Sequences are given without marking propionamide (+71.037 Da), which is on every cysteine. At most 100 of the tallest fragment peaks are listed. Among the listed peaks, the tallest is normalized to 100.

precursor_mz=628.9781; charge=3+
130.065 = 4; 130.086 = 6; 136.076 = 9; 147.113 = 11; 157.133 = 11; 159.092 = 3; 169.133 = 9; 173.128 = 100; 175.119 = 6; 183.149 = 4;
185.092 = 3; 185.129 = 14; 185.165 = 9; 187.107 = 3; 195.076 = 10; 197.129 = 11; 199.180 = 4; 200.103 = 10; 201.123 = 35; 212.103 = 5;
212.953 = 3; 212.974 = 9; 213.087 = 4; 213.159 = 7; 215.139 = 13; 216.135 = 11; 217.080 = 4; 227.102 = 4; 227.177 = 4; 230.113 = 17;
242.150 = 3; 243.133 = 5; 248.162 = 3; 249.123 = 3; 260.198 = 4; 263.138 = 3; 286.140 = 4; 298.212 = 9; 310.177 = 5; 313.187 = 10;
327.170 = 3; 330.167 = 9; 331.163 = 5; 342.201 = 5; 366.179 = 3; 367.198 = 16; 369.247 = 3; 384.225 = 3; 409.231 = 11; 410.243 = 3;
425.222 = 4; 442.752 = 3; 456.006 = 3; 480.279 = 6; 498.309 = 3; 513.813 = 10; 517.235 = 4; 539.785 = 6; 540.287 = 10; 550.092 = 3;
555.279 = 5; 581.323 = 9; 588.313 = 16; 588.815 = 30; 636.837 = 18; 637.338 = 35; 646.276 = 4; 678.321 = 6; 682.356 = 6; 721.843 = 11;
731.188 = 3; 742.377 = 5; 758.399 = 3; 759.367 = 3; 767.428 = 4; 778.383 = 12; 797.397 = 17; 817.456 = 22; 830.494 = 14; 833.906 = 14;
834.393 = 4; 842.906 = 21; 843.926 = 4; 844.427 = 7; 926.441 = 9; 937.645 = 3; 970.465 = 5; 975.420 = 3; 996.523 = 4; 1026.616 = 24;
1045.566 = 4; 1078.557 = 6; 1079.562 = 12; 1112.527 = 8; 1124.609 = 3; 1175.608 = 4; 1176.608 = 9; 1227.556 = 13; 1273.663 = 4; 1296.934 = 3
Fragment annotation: [(130.086, "y1-NH3"), (136.076, "immonium Y"), (147.113, "y1"), (159.092, "immonium W"), (173.128, "a2"), (201.123, "b2"), (310.177, "y2"), (330.167, "b3"), (331.163, "int(SKD)"), (367.198, "y3"), (480.279, "y4"), (581.323, "y5"), (678.321, "y11++"), (721.843, "y12++"), (778.383, "y13++"), (797.397, "y7"), (833.906, "y14-H2O++"), (834.393, "y14-NH3++"), (842.906, "y14++"), (926.441, "y8"), (1112.527, "y9"), (1227.556, "y10")]
Putative IDs:
1) SLEISKDWESETIGYK, 99%
Elemental formula: C84H129N19O30
Calculated mass: 1883.9153 Da
Precursor mass error: -1.5 ppm
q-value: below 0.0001
Protein match: Cordon-bleu WH2 repeat protein like 1 (COBLL1, A0A3Q1NNE9)
Residues: 820-835
Stretches of unproven order: S1-L2, S10-E11

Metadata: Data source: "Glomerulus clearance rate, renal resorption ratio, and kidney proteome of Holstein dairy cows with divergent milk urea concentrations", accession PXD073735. The sample under study is from Bos taurus. Sample details: strain: German Holstein; material: kidney cortex and medulla; medium: total mixed ration, 15% crude protein. Proteins were digested with trypsin. MS instrument: Q Exactive HF.